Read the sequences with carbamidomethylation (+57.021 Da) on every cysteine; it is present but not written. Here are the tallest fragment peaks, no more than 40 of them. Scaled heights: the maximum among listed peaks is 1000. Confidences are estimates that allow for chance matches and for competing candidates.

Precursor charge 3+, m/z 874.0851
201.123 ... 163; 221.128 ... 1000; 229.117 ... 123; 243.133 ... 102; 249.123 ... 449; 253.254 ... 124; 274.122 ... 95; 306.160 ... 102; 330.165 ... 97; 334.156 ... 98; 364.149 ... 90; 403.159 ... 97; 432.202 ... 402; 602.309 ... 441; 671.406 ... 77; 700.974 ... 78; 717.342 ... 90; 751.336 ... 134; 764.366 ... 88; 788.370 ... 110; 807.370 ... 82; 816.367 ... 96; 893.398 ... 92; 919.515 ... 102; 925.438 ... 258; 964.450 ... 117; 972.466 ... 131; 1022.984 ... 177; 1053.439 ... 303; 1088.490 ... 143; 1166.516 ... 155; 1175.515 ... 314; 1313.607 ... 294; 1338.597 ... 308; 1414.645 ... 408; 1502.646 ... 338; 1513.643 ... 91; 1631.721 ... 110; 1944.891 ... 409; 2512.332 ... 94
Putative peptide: TFTDLVSLIEYYSYHADGLPCR, probability 99%
Elemental formula: C119H174N28O37S
Calculated monoisotopic mass: 2619.2315 Da
Precursor mass error: +0.7 ppm
Explained intensity: 55%
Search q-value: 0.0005
Residues the ladder does not order: T1-F2, T3-V6, S7-E10, G18-L19, P20-R22
Ions assigned:
201.123 ... 163 "int(SL)"; 221.128 ... 1000 "a2"; 229.117 ... 123 "int(DL)"; 243.133 ... 102 "int(IE)"; 249.123 ... 449 "b2"; 253.254 ... 124 "unknown"; 274.122 ... 95 "unknown"; 306.160 ... 102 "unknown"; 330.165 ... 97 "int(TDL)"; 334.156 ... 98 "unknown"; 364.149 ... 90 "int(FTD)"; 403.159 ... 97 "unknown"; 432.202 ... 402 "y3"; 602.309 ... 441 "y5"; 671.406 ... 77 "unknown"; 700.974 ... 78 "unknown"; 717.342 ... 90 "y6"; 751.336 ... 134 "y12 2+"; 764.366 ... 88 "unknown"; 788.370 ... 110 "y7"; 807.370 ... 82 "unknown"; 816.367 ... 96 "unknown"; 893.398 ... 92 "unknown"; 919.515 ... 102 "unknown"; 925.438 ... 258 "y8"; 964.450 ... 117 "unknown"; 972.466 ... 131 "y16 2+"; 1022.984 ... 177 "unknown"; 1053.439 ... 303 "unknown"; 1088.490 ... 143 "y9"; 1166.516 ... 155 "unknown"; 1175.515 ... 314 "y10"; 1313.607 ... 294 "unknown"; 1338.597 ... 308 "y11"; 1414.645 ... 408 "unknown"; 1502.646 ... 338 "unknown"; 1513.643 ... 91 "unknown"; 1631.721 ... 110 "unknown"; 1944.891 ... 409 "unknown"; 2512.332 ... 94 "unknown"

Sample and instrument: Source species: Nematostella vectensis. The digest was prepared with trypsin. The measurements were made on Q Exactive. Fragments with a clear isotope pattern were recalculated as singly charged ions.